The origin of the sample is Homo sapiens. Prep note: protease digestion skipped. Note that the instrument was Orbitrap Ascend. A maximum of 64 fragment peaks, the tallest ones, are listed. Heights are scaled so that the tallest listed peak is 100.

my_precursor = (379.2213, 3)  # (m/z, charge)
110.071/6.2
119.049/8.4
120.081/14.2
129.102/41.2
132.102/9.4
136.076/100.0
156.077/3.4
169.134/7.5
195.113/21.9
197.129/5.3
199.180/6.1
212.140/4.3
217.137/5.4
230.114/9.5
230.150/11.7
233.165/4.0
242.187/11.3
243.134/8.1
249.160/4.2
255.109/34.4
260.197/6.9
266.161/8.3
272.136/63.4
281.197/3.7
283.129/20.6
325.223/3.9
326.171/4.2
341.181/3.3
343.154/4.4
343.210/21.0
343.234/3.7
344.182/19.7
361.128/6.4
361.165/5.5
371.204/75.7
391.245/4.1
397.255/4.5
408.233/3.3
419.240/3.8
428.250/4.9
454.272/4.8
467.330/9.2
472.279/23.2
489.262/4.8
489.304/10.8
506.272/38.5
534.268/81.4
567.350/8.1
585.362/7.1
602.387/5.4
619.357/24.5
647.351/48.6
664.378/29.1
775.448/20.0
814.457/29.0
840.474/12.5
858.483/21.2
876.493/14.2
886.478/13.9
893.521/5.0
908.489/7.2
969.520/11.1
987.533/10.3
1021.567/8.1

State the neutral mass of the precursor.
The expression (m/z − 1.00728) × 3 evaluates to 1134.642 Da.

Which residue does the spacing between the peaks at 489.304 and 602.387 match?
The peaks are 113.083 apart, matching leucine or isoleucine (L/I) with residue mass 113.084.

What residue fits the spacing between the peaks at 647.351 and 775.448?
Subtraction gives 128.097, which matches the residue mass of lysine (K) (128.095).

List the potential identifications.
#1 DRVYLKTQL: 99%

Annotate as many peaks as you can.
* 132.102 = y1
* 136.076 = imm Y
* 212.140 = internal-KT-H2O
* 230.114 = internal-TQ
* 230.150 = internal-KT
* 242.187 = internal-LK
* 243.134 = y2-NH3
* 255.109 = b2-NH3
* 272.136 = b2
* 325.223 = internal-LKT-H2O
* 343.210 = a3
* 343.234 = internal-LKT
* 344.182 = y3-NH3
* 371.204 = b3
* 419.240 = internal-RVY
* 472.279 = y4-NH3
* 489.304 = y4
* 506.272 = a4
* 534.268 = b4
* 585.362 = y5-NH3
* 602.387 = y5
* 619.357 = a5
* 647.351 = b5
* 775.448 = b6
* 858.483 = b7-H2O
* 876.493 = b7
* 987.533 = b8-NH3

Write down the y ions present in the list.
y1, y4 and y5.

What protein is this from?
Polypeptide N-acetylgalactosaminyltransferase 4 (GALNT4, Q8N4A0), residues 178 to 186.

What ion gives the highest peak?
The peak at m/z 136.076 is assigned to imm Y, which represents the immonium ion of tyrosine.